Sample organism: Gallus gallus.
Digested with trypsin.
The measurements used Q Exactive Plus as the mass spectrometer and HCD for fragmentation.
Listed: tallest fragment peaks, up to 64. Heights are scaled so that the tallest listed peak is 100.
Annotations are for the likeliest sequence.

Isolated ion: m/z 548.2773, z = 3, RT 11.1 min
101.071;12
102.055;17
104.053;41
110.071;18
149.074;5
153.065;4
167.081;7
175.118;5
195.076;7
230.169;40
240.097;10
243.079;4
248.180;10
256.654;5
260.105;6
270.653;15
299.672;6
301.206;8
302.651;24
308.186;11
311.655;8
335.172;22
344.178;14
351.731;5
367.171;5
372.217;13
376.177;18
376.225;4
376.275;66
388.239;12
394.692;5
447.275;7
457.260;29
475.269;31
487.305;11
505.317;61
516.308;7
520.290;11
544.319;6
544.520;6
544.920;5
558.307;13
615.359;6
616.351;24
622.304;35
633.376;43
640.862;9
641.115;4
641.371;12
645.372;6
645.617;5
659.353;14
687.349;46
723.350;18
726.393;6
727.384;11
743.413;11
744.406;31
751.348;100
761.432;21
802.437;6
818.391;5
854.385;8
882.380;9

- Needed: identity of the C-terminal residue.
  K, that is, lysine.

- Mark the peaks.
  imm(Q) = 101.071, imm(E) = 102.055, imm(M) = 104.053, cleaved tag = 230.169, MQ internal = 260.105, b1 = 301.206, y3-H2O^2+ = 308.186, y4-H2O^2+ = 372.217, y1 = 376.275, b2 = 388.239, a3 = 447.275, b3-H2O = 457.260, b3 = 475.269, y2-H2O = 487.305, y2 = 505.317, b4-CH4SO = 558.307, y3-H2O = 615.359, y3-NH3 = 616.351, b4 = 622.304, y3 = 633.376, b5-CH4SO = 687.349, a5 = 723.350, y4-NH3 = 744.406, b5 = 751.348, y4 = 761.432, b6-CH4SO = 818.391, b6 = 882.380

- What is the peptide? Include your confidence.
  [TMT6plex]-ASSM[Oxidation]EMQQEK[TMT6plex], probability 0.99

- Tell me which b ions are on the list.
  b1, b2, b3, b4, b5 and b6.

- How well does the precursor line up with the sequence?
  The calculated m/z equals 548.2775; accordingly, the error equals -0.4 ppm.

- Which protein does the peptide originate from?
  Nuclear mitotic apparatus protein 1 (NUMA1, A0A8V0XFM5), residues 843 to 852; it is shared, with other genes numbering 1.

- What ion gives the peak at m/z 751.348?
  Peak m/z 751.348 -> b5: the first 5 residues (ASSME), charge 1+.